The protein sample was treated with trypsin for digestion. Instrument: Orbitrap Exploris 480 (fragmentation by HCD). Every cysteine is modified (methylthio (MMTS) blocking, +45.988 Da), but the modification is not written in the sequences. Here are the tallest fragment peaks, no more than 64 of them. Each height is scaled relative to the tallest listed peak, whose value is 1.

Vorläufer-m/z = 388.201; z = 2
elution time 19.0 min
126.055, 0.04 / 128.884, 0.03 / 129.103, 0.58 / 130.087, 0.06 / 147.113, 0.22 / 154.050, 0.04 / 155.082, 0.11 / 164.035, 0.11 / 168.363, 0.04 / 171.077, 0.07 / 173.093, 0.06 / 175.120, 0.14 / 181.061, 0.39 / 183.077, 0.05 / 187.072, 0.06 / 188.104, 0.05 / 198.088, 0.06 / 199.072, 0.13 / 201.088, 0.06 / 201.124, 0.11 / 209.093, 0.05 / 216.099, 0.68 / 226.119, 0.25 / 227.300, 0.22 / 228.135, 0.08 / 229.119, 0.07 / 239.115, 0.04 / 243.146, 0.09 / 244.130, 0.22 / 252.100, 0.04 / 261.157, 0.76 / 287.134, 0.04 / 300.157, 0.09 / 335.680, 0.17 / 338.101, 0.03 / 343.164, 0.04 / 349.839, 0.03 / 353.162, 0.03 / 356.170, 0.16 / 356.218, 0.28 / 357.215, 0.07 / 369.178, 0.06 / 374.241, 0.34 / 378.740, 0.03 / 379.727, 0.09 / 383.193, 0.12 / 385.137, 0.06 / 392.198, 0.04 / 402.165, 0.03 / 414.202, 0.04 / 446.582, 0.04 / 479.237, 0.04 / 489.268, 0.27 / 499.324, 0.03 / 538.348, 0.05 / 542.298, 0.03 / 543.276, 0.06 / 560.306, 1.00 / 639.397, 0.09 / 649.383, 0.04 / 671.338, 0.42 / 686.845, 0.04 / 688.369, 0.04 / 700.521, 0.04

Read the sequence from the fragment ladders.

From precursor m/z 388.201 and charge 2+, the neutral mass comes to 774.387 Da.

From the C-terminus, the y series, with water plus one proton (19.018) as its origin:
y1 147.113: +128.095 = K
y2 261.157: +114.044 = N
y3 374.241: +113.084 = L/I
y4 489.268: +115.027 = D
y5 560.306: +71.038 = A
y6 688.369: +128.063 = Q
Remainder from the last y ion to MH+: 87.03 = S

b fragments, read from the N-terminus, starting with one proton (1.007):
b2 216.099: +215.092 = possibly N + T, or Q + S (order not shown)
b3 287.134: +71.035 = A
b4 402.165: +115.031 = D
Last b -> MH+ - H2O (whole peptide): 355.22 = a gap of unknown composition

The matching peptide is SQADINK; 774.387 Da is its calculated mass. The mass differences alone cannot distinguish L from I.

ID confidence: 0.99
Labelled peaks: 129.103 is y1-H2O+, 130.087 is y1-NH3+, 147.113 is y1+, 187.072 is int AD, 188.104 is a2+, 198.088 is b2-H2O+, 199.072 is b2-NH3+, 201.124 is int DI-CO, 216.099 is b2+, 228.135 is int IN, 229.119 is int DI, 243.146 is y2-H2O+, 244.130 is y2-NH3+, 261.157 is y2+, 287.134 is b3+, 300.157 is int ADI, 335.680 is y6-H2O++, 343.164 is int DIN, 357.215 is y3-NH3+, 374.241 is y3+, 385.137 is b4-NH3+, 402.165 is b4+, 414.202 is int ADIN, 489.268 is y4+, 542.298 is y5-H2O+, 543.276 is y5-NH3+, 560.306 is y5+, 671.338 is y6-NH3+, 688.369 is y6+